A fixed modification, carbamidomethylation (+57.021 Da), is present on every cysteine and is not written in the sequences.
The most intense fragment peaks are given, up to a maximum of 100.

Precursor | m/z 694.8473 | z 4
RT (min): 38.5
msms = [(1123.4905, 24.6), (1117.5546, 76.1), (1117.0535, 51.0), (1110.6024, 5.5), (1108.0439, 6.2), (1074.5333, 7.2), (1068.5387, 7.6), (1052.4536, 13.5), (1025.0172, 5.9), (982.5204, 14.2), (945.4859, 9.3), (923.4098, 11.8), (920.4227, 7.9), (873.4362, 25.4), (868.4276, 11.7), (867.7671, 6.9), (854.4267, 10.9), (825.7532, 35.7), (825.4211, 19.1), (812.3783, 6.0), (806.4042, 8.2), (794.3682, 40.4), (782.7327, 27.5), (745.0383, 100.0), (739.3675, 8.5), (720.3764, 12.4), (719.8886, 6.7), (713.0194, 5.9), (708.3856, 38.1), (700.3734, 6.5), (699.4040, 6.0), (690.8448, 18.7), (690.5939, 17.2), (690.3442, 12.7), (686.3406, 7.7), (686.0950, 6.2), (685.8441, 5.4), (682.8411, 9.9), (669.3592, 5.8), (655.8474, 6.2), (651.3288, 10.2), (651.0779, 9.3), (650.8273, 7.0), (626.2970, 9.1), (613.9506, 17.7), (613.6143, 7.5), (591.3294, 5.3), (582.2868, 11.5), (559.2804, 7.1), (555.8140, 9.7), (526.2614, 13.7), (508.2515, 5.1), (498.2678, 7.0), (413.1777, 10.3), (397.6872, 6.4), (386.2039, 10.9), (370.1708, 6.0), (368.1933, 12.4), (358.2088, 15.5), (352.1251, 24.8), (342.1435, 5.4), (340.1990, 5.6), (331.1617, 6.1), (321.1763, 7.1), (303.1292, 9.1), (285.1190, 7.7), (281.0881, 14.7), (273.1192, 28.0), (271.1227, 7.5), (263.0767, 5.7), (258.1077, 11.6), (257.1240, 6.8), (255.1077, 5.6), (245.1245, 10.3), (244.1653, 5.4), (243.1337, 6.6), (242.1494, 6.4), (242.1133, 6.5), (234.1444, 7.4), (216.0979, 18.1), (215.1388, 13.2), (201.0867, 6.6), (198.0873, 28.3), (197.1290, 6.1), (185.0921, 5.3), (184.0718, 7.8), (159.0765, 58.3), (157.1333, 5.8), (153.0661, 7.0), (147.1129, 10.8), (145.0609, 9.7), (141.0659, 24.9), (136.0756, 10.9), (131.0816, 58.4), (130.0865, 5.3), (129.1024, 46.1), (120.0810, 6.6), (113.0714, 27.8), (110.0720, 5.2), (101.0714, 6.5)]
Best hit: GTGSGALPSGQKLEELKAEEPDNFSSK
How sure: 99%
Not ruled out: none in contention
Mods: none
Formula: C118H190N32O45
Precursor error: +1.4 ppm
Bond coverage: 18 of 26
From protein: Neugrin (NGRN, Q9NPE2)
Location: 246-272
Taxon: Homo sapiens
Peak labels:
imm(Q): 101.0714
imm(F): 120.0810
y1-H2O: 129.1024
y1-NH3: 130.0865
a2: 131.0816
b2-H2O: 141.0659
int. GS: 145.0609
y1: 147.1129
b2: 159.0765
int. PS: 185.0921
b3-H2O: 198.0873
int. AE: 201.0867
int. LE-CO: 215.1388
b3: 216.0979
y2: 234.1444
int. PSG: 242.1133
int. GAL: 242.1494
int. LE: 243.1337
int. SGQ-H2O: 255.1077
int. SGQ: 273.1192
b4-H2O: 285.1190
b4: 303.1292
y3: 321.1763
b5-H2O: 342.1435
int. PSGQ: 370.1708
y7^2: 397.6872
b6-H2O: 413.1777
int. PSGQK: 498.2678
b7-H2O: 526.2614
y5: 582.2868
y11^2: 626.2970
y12^2: 682.8411
parent-H2O^4: 690.3442
parent-NH3^4: 690.5939
parent-NH3^4+i: 690.8448
y20^3: 745.0383
y21^3: 782.7327
y7: 794.3682
y22^3: 806.4042
y23^3: 825.4211
y23^3+i: 825.7532
y24^3: 854.4267
y15^2: 868.4276
y25^3: 873.4362
y8: 923.4098
y18^2: 1025.0172
y9: 1052.4536
y20-H2O^2: 1108.0439
y20^2: 1117.0535
y20^2+i: 1117.5546
y10: 1123.4905

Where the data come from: Biological source: Homo sapiens. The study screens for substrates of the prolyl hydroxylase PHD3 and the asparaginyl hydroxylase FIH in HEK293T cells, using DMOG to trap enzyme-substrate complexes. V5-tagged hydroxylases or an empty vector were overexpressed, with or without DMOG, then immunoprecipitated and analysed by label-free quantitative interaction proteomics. The sample: strain: HEK293T; medium: DMEM with 10% fetal calf serum and 2 mM glutamine; method: Q Exactive, HCD, label-free. For digestion, trypsin was used. How were the ions fragmented? By HCD.